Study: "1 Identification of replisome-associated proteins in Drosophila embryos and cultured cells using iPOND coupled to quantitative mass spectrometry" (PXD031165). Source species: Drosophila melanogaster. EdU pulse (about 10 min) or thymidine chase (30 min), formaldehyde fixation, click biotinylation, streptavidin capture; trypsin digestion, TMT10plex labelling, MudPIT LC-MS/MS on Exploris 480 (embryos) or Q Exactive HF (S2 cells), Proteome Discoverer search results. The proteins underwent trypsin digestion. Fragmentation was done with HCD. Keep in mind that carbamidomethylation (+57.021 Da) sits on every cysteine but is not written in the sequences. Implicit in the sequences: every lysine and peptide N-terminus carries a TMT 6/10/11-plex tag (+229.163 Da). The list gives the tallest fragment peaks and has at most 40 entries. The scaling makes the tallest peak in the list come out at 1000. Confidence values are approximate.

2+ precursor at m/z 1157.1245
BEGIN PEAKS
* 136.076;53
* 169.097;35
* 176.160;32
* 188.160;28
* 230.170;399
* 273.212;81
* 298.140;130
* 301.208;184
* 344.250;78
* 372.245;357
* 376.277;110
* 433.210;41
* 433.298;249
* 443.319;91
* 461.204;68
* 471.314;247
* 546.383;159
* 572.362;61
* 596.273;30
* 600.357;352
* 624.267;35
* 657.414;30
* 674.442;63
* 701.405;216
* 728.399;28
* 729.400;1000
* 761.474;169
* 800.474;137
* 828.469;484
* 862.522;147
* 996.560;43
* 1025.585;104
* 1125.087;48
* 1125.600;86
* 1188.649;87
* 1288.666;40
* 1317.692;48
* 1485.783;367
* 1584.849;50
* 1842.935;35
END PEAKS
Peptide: AAVEEVPAEYYTSQLGK (prob. 99%)
Chemical formula: C99[13C]8H167N21[15N]2O33 | Monoisotopic mass: 2312.2306 Da | Share of listed intensity explained: 97% | Backbone bonds with an ion: 15 of 16 | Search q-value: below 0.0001 | Precursor neutral mass: 2312.234 Da
Peak identities: 136.08 -> immonium Y; 169.10 -> int. PA; 230.17 -> tag ion; 273.21 -> a1; 298.14 -> int. PAE; 301.21 -> b1; 344.25 -> a2; 372.25 -> b2; 376.28 -> y1; 433.30 -> y2; 443.32 -> a3; 461.20 -> int. PAEY; 471.31 -> b3; 546.38 -> y3; 572.36 -> a4; 600.36 -> b4; 624.27 -> int. PAEYY; 657.41 -> y4-NH3; 674.44 -> y4; 701.41 -> a5; 729.40 -> b5; 761.47 -> y5; 800.47 -> a6; 828.47 -> b6; 862.52 -> y6; 996.56 -> b8; 1025.59 -> y7; 1125.60 -> b9; 1188.65 -> y8; 1288.67 -> b10; 1317.69 -> y9; 1485.78 -> y11; 1584.85 -> y12; 1842.94 -> y14